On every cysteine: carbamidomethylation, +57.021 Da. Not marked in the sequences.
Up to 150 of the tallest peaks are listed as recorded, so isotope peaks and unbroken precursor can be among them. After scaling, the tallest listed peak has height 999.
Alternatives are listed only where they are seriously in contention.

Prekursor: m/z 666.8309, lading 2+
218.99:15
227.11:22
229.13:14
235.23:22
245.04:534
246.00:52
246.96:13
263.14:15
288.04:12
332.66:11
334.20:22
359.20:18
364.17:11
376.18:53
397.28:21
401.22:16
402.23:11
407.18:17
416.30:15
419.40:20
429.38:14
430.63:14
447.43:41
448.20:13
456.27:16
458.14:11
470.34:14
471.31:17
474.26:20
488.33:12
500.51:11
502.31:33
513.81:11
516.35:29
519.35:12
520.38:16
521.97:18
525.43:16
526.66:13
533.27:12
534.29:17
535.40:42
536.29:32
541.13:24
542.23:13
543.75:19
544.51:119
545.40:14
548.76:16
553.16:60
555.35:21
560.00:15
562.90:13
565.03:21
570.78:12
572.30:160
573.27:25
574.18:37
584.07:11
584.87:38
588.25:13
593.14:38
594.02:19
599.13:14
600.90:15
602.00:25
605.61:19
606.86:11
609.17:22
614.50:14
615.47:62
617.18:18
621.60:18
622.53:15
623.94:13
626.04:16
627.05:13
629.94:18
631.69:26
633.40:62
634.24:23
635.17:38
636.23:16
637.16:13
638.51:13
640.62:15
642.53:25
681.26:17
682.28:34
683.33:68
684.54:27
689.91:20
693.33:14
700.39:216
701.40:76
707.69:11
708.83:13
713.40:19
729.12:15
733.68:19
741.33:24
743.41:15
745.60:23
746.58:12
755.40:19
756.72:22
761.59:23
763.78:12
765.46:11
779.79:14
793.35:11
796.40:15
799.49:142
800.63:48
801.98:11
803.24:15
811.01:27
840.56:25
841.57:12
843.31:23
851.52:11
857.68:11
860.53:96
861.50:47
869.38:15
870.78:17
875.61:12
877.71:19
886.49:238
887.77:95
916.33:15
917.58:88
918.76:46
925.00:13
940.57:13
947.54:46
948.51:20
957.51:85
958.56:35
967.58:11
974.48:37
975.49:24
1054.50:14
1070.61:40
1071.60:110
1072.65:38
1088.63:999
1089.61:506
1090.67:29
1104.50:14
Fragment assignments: y2 +PE (245.04), y5 +RGN (572.30), y6 +Q (700.39), y7 +V (799.49), y8 +S (886.49), y9 +A (957.51), b3 +LDF (376.18), b6 +ASV (633.40), b8 +QR (917.58), b9 +G (974.48), b10 +N (1088.63), y2-H2O (227.11), y5-NH3 (555.35), y6-H2O (682.28), y6-NH3 (683.33), b5-H2O (516.35), b10-H2O (1070.61), b10-NH3 (1071.60), y5 isotope (573.27), b6 isotope (634.24), y6 isotope (701.40), y7 isotope (800.63), b8 isotope (918.76), y9 isotope (958.56), b9 isotope (975.49), b10-NH3 isotope (1072.65), b10 isotope (1089.61)
Top candidate: LDFASVQRGNPE (prob. 0.99)
Molecular formula: C57H89N17O20
Precursor error: +0.2 ppm
Source protein: Phosphoribosylformylglycinamidine synthase (ade3, O14228)
Measured neutral mass: 1331.647 Da
Residues whose order the peaks leave open: L1-F3, P11-E12

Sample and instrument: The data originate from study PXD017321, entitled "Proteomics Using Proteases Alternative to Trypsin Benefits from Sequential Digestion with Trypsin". Sample species: Schizosaccharomyces pombe OY26. Experimental condition: strain: oy26; material: whole cell lysate; extract: in-gel digest with GluC. The protease used was Glu-C. Note that the data were acquired on LTQ Orbitrap Elite with CID fragmentation. Low-resolution MS/MS; allow 0.5 m/z on fragment masses.